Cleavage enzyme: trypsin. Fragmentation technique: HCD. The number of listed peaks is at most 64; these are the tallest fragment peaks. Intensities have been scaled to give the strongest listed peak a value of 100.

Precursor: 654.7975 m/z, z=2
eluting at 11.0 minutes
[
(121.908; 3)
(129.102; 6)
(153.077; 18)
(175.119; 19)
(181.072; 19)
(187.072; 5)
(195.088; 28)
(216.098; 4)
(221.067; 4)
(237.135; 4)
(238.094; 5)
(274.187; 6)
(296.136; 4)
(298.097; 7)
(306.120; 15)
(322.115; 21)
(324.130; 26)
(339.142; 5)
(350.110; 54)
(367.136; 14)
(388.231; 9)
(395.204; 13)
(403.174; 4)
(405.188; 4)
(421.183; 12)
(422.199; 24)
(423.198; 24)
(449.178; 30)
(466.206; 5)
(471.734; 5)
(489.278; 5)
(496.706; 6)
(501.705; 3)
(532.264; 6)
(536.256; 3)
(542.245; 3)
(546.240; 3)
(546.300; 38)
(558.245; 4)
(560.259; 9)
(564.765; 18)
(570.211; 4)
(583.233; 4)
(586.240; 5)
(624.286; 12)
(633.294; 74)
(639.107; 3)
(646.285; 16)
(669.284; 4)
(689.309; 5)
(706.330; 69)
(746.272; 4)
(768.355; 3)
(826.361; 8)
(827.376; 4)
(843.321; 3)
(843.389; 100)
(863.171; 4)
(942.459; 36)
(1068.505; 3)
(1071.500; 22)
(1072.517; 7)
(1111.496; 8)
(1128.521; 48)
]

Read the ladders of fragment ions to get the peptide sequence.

Converting the precursor at m/z 654.7975 (2+) to neutral mass gives 1307.580 Da.

Here is the y series, read from the C-terminus and starting from water plus a proton (19.018):
y1 175.119: +156.101 = R
y2 274.187: +99.068 = V
y3 388.231: +114.044 = N
y4 489.278: +101.047 = T
y5 546.300: +57.022 = G
y6 706.330: +160.030 = C(+57.02)
y7 843.389: +137.059 = H
y8 942.459: +99.070 = V
y9 1071.500: +129.041 = E
y10 1128.521: +57.021 = G
Subtracting the last y ion from MH+: 180.07 = H with the terminal +43.01

For the b series, read from the N-terminus and start from a proton (1.007):
b1 181.072: +180.065 = H with the terminal +43.01
b2 238.094: +57.022 = G
b3 367.136: +129.042 = E
b4 466.206: +99.070 = V

The match is [Carbamyl]-HGEVHC[Carbamidomethyl]GTNVR (calculated mass 1307.579 Da).

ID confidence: 0.99
Peak labels:
a1+: 153.077
y1+: 175.119
b1+: 181.072
internal-GE: 187.072
internal-TN: 216.098
internal-VH: 237.135
b2+: 238.094
y2+: 274.187
internal-HC[Carbamidomethyl]: 298.097
a3+: 339.142
b3+: 367.136
y3+: 388.231
y7++: 422.199
internal-GEVH: 423.198
b4+: 466.206
y8++: 471.734
y4+: 489.278
y9++: 536.256
y5+: 546.300
y10++: 564.765
p-NH3++: 646.285
y6-NH3+: 689.309
y6+: 706.330
y7-NH3+: 826.361
y7+: 843.389
y8+: 942.459
y9+: 1071.500
y10-NH3+: 1111.496
y10+: 1128.521